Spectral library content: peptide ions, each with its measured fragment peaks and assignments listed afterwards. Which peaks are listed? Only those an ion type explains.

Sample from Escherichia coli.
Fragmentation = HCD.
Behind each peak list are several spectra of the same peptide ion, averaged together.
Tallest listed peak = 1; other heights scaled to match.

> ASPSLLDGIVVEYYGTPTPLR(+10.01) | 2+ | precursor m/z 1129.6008
136.075|0.325 (imm. Y)
143.117|0.130 (GI-CO internal)
159.076|0.159 (b2)
171.112|0.173 (GI internal)
173.128|0.138 (SL-CO internal)
183.112|0.113 (SL-H2O internal)
183.149|0.270 (PL-CO internal)
185.127|0.469 (y1)
199.143|0.127 (VV internal)
201.123|0.249 (SL internal)
211.143|0.262 (PL internal)
238.118|0.133 (b3-H2O)
254.113|0.238 (SPS-H2O internal)
270.180|0.202 (GIV internal)
272.123|0.134 (SPS internal)
280.165|1.000 (PSL-H2O internal)
298.175|0.778 (PSL internal)
325.150|0.336 (b4-H2O)
343.160|0.141 (b4)
395.263|0.286 (y3)
397.207|0.112 (TPTP internal)
411.259|0.257 (PSLL internal)
438.233|0.305 (b5-H2O)
456.244|0.146 (b5)
526.286|0.564 (PSLLD internal)
551.318|0.124 (b6-H2O)
583.307|0.159 (PSLLDG internal)
593.363|0.501 (y5)
694.410|0.143 (y6)
751.432|0.412 (y7)
914.494|0.341 (y8)
1077.557|0.548 (y9)
1206.600|0.516 (y10)
1305.668|0.650 (y11)
1404.736|0.792 (y12)
1574.840|0.340 (y14)
1689.867|0.255 (y15)
Confidence in the match: 0.99

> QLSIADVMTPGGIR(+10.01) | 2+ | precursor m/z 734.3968
101.071|0.773 (a1)
185.127|1.000 (y1)
214.154|0.415 (a2)
224.138|0.201 (b2-H2O)
225.122|0.219 (b2-NH3)
242.149|0.340 (b2)
311.170|0.275 (b3-H2O)
312.154|0.222 (b3-NH3)
509.306|0.217 (y5)
741.392|0.241 (y7)
840.461|0.381 (y8)
955.486|0.261 (y9)
1026.523|0.294 (y10)
Confidence in the match: 0.99

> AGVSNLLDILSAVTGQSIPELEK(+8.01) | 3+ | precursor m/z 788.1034
101.071|0.145 (a2)
102.055|0.074 (imm. E)
129.066|0.066 (b2)
137.116|0.148 (y1-H2O)
155.126|0.132 (y1)
228.133|0.097 (b3)
266.159|0.094 (y2-H2O)
284.170|0.080 (y2)
287.134|0.055 (TGQ internal)
315.165|0.112 (b4)
397.253|0.195 (y3)
412.181|0.066 (b5-NH3)
469.227|0.180 (PELE internal)
525.265|0.108 (b6-NH3)
542.291|0.083 (b6)
605.336|0.056 (y5-H2O)
623.347|1.000 (y5)
638.348|0.059 (b7-NH3)
736.430|0.088 (y6)
770.402|0.149 (b8)
823.457|0.105 (y7)
883.486|0.082 (b9)
1008.542|0.097 (y9)
1109.589|0.085 (y10)
Confidence in the match: 0.99